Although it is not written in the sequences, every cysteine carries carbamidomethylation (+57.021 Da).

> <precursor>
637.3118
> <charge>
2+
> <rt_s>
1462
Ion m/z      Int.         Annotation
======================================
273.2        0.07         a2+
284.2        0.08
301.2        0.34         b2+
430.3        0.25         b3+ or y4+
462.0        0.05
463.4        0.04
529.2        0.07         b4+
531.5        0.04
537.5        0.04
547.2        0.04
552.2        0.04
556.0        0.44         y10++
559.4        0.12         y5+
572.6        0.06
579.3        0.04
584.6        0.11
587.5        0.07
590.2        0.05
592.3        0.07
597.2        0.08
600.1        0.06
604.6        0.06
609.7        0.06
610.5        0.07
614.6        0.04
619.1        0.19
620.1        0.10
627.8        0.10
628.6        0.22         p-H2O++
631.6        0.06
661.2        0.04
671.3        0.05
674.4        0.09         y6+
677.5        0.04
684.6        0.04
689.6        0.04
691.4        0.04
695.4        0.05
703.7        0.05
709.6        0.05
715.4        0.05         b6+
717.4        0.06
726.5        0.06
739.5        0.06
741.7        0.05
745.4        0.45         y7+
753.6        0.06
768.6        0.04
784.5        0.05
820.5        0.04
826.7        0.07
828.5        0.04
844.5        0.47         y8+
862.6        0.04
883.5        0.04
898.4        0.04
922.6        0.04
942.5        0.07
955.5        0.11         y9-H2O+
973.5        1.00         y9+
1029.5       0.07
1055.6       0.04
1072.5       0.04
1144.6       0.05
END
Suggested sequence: YHEVADEALAR
Probability correct: 99%
Cleavages seen: 6 of 10; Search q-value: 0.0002; Measured neutral mass: 1272.609 Da

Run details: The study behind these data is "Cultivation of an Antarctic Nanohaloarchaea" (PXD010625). Experimental condition: run type: fraction series; organism: Candidatus Nanohaloarchaeum antarcticus with Halorubrum lacusprofundi (enrichment co-culture); material: cells (whole cell protein extract); extract: SDS-PAGE gel slice, in-gel trypsin digest; fraction: gel slice 52-95 kDa. The sample was digested using trypsin. Spectra were acquired on Orbitrap Fusion Lumos. Fragment masses are of low resolution, good to about 0.5 m/z.